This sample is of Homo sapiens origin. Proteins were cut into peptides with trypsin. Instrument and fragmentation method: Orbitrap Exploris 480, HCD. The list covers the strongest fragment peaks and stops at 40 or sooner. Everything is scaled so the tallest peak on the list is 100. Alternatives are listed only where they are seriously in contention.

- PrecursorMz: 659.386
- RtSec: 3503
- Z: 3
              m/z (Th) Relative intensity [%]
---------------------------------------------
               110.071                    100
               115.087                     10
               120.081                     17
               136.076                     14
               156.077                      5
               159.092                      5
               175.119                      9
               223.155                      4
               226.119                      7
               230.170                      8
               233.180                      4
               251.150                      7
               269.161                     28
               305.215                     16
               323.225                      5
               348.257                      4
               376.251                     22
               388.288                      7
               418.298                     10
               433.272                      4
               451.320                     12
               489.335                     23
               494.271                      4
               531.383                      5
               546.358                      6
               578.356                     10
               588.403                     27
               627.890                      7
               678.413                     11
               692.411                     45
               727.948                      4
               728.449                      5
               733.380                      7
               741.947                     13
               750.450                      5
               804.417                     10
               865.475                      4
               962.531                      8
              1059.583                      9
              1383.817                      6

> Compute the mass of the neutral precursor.
Multiplying (m/z − 1.00728) by 3 gives a neutral mass of 1975.136 Da.

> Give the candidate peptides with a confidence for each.
(tmtpro)-LLERLPEVEVPQHL
Confidence: 0.99

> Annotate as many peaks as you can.
imm. H = 110.071; b9(2+) = 692.411; y2 = 269.161; intact tag = 305.215; b10(2+) = 741.947; b1 = 418.298; y7-17 = 804.417; b7(2+) = 578.356; y2-18 = 251.150; b8(2+) = 627.890; internal-PQ = 226.119; b9 = 1383.817; b2 = 531.383; y4 = 494.271

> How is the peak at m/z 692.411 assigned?
The ion b9(2+) accounts for m/z 692.411: the first 9 residues (LLERLPEVE), charge 2+.

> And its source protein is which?
Nucleobindin-1 (NUCB1, Q02818), residues 448 to 461.

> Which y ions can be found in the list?
y2 and y4.

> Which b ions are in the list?
b1, b2, b7, b8, b9 and b10.